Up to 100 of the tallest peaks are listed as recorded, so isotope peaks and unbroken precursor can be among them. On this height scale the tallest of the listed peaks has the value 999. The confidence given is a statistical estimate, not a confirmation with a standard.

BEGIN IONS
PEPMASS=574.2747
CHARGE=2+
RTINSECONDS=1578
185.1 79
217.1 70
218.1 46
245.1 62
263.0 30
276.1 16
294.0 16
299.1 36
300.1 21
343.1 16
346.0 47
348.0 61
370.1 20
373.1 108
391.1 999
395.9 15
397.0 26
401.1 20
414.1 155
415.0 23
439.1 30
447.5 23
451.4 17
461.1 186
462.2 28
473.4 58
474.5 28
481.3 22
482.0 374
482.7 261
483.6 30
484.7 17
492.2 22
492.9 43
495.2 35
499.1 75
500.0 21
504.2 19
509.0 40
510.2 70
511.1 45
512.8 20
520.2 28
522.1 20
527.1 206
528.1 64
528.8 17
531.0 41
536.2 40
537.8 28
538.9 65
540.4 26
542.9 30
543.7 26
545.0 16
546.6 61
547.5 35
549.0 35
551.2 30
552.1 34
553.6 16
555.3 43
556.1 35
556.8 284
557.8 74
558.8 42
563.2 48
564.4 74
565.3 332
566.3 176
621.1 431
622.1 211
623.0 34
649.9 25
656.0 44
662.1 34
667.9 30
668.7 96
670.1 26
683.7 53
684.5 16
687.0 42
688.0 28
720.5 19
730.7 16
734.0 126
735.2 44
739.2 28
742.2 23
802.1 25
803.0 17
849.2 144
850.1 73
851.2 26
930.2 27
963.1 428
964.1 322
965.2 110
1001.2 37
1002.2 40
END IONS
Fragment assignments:
185.1,b2
299.1,b3
346.0,y3
397.0,b4-NH3
414.1,b4
415.0,b4 M+1
461.1,y4
462.2,y4 M+1
482.0,y8^2+
510.2,b5-NH3
527.1,b5
528.1,b5 M+1
565.3,precursor-H2O^2+
621.1,y5
622.1,y5 M+1
670.1,b6-NH3
734.0,y6
735.2,y6 M+1
849.2,y7
850.1,y7 M+1
930.2,b8
963.1,y8
964.1,y8 M+1
1001.2,b9
Peptide candidates:
1) AINDIC[Carbamidomethyl]DQAK, probability 99%
Chemical formula: C46H78N14O18S; Monoisotopic mass: 1146.5339 Da; Bonds covered: 8 of 9; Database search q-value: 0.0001; Stretches of unproven order: A1-I2

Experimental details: Proteolysis was carried out with trypsin. Fragmentation technique: CID. Fragments were measured at unit resolution, so match them within 0.5 m/z.